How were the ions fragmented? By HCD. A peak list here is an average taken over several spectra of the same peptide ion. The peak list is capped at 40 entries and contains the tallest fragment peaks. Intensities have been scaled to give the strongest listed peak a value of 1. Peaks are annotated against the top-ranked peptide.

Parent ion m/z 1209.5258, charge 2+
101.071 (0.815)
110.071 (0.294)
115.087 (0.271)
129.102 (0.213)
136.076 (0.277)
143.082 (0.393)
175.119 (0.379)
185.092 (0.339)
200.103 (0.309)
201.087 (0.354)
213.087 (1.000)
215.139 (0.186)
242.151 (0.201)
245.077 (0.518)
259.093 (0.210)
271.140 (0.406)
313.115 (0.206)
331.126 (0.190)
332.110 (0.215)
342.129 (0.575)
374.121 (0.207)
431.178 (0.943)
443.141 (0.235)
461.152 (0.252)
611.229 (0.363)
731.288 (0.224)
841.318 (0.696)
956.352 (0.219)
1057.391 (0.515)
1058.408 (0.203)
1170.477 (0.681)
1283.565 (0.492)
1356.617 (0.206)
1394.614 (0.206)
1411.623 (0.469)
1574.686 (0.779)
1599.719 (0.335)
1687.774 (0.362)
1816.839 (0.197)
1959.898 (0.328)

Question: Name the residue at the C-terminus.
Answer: Alanine [A].

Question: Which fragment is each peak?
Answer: 611.229: y6 | 841.318: y8 | 956.352: y9 | 1057.391: y10 | 1170.477: y11 | 1283.565: y12 | 1411.623: y13 | 1574.686: y14 | 1687.774: y15 | 143.082: b2 | 271.140: b3 | 731.288: b7 | 115.087: a2 | 185.092: internal PD-CO | 200.103: internal AQ | 213.087: internal PD | 215.139: internal IT | 242.151: internal QI | 245.077: internal DE | 259.093: internal EE | 313.115: internal QSD-H2O | 331.126: internal QSD | 332.110: internal SDE | 342.129: internal PDE | 374.121: internal DEE | 461.152: internal SDEE | 101.071: imm(Q) | 136.076: imm(Y) | 1058.408: y10+i

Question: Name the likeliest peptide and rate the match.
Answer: AAQSDEELYQIITDTEGTPDEA with a sodium ion in place of a proton (+21.982 Da); the site is not settled - 99%

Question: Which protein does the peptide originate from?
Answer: Nitrogen regulatory protein (ptsN, P69829), residues 142 to 163.

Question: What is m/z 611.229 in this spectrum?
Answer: mz=611.229; ion=y6; description=the last 6 residues (GTPDEA), charge 1+

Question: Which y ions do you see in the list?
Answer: y6, y8, y9, y10, y11, y12, y13, y14 and y15.